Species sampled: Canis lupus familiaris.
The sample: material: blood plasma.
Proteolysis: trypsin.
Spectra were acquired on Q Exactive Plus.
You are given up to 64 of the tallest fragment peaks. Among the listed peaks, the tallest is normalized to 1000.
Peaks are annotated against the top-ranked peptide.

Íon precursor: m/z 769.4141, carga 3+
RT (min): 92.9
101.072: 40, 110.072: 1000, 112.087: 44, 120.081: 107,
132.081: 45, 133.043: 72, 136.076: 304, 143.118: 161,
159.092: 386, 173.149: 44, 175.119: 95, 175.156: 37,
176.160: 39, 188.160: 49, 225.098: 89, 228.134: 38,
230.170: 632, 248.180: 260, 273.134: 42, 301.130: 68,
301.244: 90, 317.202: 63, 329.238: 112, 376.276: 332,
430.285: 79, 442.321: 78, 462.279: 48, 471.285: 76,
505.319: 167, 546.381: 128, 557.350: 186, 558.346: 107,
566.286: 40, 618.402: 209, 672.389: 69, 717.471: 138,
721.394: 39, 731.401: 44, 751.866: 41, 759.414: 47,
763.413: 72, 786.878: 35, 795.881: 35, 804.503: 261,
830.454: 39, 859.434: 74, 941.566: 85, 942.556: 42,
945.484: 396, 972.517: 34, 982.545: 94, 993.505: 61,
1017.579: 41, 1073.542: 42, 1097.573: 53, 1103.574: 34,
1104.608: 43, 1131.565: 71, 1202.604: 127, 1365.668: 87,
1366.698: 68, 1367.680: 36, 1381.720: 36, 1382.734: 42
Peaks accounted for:
  101.072 imm. Q
  110.072 imm. H
  136.076 imm. Y
  159.092 imm. W
  225.098 int HS
  230.170 whole tag
  273.134 int YH-CO
  301.130 int YH
  317.202 b1
  376.276 y1
  430.285 b2
  462.279 y6-H2O^2+
  471.285 y6^2+
  505.319 y2
  558.346 b3
  618.402 y3
  672.389 b4
  717.471 y4
  751.866 b11^2+
  759.414 b5
  763.413 precursor-H2O^3+
  786.878 b12-NH3^2+
  804.503 y5
  830.454 b6
  941.566 y6
  945.484 b7
  1103.574 a8
  1131.565 b8
  1202.604 b9
  1365.668 b10
Peptide: [+229.1629]-SLQNSADWAYHSVLEK[+229.1629]
Match confidence: almost certain
Calculated monoisotopic mass: 2305.2108 Da
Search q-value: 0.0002
From protein: Apolipoprotein B (APOB, A0A8I3S4D1)
Protein's organism: Canis lupus
Neutral mass: 2305.220 Da
Order not fixed by the main ion series: none